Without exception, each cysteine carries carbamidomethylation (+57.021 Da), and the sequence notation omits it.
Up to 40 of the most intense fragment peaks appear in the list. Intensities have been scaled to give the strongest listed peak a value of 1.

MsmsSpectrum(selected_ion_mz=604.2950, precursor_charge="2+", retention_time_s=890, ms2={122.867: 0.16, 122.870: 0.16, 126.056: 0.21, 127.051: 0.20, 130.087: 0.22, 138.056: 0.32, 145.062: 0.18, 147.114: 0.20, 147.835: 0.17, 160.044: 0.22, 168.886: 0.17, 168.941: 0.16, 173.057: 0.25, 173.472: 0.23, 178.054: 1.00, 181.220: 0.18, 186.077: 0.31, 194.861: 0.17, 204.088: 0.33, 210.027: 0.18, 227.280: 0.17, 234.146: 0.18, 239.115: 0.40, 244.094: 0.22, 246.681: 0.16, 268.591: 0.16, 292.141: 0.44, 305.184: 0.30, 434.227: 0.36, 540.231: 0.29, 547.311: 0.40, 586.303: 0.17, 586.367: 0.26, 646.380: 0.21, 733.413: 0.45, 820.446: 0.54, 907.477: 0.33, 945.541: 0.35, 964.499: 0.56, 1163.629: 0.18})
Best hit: GDAGSSSVIEASK [99%]
PTMs: none | Chemical formula: C48H82N14O22 | Explained intensity: 40% | Backbone bonds with an ion: 11 of 12 | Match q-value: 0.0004 | Observed mass: 1206.575 Da
Marked peaks: 130.087 y1-NH3 | 145.062 a2 | 147.114 y1 | 173.057 b2 | 234.146 y2 | 244.094 b3 | 305.184 y3 | 434.227 y4 | 547.311 y5 | 646.380 y6 | 733.413 y7 | 820.446 y8 | 907.477 y9 | 964.499 y10

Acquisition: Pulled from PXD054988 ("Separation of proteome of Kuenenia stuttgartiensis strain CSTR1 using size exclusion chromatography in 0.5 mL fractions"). The specimen is from Candidatus Kuenenia stuttgartensis. Experimental condition: run type: fraction series; strain: CSTR1; material: cell extract; extract: size exclusion fraction F4 (0.5 mL); fraction: F4. Digestion: trypsin. Which instrument and fragmentation? Orbitrap Fusion and HCD.